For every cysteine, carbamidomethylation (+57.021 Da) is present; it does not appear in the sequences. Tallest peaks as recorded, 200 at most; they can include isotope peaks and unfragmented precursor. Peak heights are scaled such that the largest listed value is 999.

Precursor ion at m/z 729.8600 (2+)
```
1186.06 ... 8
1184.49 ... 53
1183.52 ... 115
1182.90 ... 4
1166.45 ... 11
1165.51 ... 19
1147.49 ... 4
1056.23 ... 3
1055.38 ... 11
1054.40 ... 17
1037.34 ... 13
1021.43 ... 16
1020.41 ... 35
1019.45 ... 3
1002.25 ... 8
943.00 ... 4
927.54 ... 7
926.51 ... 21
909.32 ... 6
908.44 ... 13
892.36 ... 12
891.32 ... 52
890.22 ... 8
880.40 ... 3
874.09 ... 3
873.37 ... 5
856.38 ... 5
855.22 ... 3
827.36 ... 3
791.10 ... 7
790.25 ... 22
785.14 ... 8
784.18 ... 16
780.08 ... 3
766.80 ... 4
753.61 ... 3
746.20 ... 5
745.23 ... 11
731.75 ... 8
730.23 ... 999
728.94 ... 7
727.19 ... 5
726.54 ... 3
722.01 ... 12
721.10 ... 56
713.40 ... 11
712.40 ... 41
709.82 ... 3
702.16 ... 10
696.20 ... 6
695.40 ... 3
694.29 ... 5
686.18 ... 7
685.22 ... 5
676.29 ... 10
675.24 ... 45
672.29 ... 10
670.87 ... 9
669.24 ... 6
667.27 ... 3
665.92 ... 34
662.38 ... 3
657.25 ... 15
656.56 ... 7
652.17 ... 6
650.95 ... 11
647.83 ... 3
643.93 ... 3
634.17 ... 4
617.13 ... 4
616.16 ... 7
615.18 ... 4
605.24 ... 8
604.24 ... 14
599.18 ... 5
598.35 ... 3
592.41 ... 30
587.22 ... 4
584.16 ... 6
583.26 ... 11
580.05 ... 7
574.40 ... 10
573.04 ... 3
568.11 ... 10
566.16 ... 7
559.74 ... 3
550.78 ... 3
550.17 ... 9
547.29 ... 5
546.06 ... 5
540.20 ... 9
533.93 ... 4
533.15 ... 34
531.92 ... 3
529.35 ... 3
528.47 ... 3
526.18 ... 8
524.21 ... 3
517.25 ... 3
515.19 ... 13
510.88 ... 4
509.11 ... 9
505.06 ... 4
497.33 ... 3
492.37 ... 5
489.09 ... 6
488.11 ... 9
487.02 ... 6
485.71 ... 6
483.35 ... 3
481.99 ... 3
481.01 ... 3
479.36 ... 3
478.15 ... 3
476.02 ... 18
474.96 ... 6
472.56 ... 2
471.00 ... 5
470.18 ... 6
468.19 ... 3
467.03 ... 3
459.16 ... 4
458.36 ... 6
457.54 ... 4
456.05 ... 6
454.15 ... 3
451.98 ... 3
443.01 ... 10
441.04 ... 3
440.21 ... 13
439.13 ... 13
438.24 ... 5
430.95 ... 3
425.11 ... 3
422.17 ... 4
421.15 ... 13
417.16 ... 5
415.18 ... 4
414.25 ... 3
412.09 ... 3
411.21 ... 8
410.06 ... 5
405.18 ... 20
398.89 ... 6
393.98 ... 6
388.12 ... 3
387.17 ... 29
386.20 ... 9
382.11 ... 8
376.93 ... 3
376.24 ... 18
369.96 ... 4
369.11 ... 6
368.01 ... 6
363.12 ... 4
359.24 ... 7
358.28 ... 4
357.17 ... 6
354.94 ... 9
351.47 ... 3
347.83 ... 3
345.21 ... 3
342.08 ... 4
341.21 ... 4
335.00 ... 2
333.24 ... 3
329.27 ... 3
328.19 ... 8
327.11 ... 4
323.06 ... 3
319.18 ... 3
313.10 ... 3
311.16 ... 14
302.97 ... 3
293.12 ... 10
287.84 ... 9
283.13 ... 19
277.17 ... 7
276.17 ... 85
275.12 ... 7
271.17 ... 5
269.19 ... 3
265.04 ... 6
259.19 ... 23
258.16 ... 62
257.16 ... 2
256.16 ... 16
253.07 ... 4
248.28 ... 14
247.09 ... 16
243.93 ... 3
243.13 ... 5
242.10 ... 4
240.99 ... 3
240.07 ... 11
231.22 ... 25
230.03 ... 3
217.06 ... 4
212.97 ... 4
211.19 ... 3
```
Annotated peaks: 258.16 -> b2-H2O, 276.17 -> y2 or b2, 405.18 -> y3, 411.21 -> a3, 421.15 -> b3-H2O, 422.17 -> b3-H2O M+1, 439.13 -> b3, 515.19 -> y4-H2O, 533.15 -> y4, 550.17 -> b4-H2O, 568.11 -> b4, 604.24 -> y5, 665.92 -> y11^2+, 669.24 -> b5, 675.24 -> y6, 676.29 -> y6 M+1, 721.10 -> precursor-H2O^2+, 784.18 -> b6, 785.14 -> b6 M+1, 790.25 -> y7, 791.10 -> y7 M+1, 891.32 -> y8, 892.36 -> y8 M+1, 908.44 -> b8-H2O, 909.32 -> b8-H2O M+1, 926.51 -> b8, 927.54 -> b8 M+1, 1020.41 -> y9, 1021.43 -> y9 M+1, 1037.34 -> b9-NH3, 1054.40 -> b9, 1055.38 -> b9 M+1, 1183.52 -> y10, 1184.49 -> y10 M+1
Call: KFYETDAAKEEK
Match probability: 0.99
Mods: none
Formula: C65H99N15O23
Calculated mass: 1457.7038 Da
Precursor error: +1.1 ppm
Share of listed intensity explained: 29%
Bonds covered: 9 of 11
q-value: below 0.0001
Protein's organism: Bacillus subtilis
Residues the ladder does not order: E10-K12

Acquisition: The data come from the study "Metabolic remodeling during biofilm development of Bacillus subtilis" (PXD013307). The sample material stems from Bacillus subtilis subsp. subtilis NCIB 3610 = ATCC 6051 = DSM 10. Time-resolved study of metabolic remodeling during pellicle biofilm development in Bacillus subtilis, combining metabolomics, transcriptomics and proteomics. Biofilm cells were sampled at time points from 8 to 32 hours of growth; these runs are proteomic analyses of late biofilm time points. Recorded for this sample: strain: NCIB 3610; material: pellicle biofilm cells; time: 32 h. The peptides come from proteins digested with trypsin. Fragmentation | HCD. Low-resolution MS/MS; allow 0.5 m/z on fragment masses.